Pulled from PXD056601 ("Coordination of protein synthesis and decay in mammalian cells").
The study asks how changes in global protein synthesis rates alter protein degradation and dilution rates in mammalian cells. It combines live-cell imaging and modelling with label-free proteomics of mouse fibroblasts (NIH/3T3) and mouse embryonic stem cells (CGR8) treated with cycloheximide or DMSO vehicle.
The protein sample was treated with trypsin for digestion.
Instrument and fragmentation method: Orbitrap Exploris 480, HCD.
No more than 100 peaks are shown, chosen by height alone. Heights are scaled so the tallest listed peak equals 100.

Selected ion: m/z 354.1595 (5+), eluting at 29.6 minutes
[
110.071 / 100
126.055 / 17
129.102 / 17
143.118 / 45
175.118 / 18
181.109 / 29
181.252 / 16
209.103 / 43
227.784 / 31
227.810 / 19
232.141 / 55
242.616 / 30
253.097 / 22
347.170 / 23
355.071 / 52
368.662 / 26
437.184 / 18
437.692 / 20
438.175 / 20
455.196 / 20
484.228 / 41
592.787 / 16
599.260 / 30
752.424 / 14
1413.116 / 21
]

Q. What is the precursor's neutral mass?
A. That works out to 1765.761 Da: (m/z − 1.00728) × 5.

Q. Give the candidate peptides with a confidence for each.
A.
1) AHDNQSGLAHHN(+0.98)HDGR 99%

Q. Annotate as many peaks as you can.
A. 110.07 imm H | 175.12 y1 | 181.11 a2 | 209.10 b2 | 232.14 y2 | 242.62 y4^2 | 347.17 y3 | 368.66 y6^2 | 437.18 y7^2 | 438.18 b4 | 484.23 y4 | 599.26 y5

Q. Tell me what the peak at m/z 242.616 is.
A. The peak at m/z 242.616 is the ion y4^2, which here means the last 4 residues (HDGR), charge 2+.

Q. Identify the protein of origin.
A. Ott protein (Ott, Q62012), residues 238 to 253; the same sequence is also encoded elsewhere (other genes: 11).

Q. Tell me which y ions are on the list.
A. y1, y2, y3, y4, y5, y6 and y7.

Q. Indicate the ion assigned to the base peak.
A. The ion observed at m/z 110.071 is imm H. It represents the immonium ion of histidine.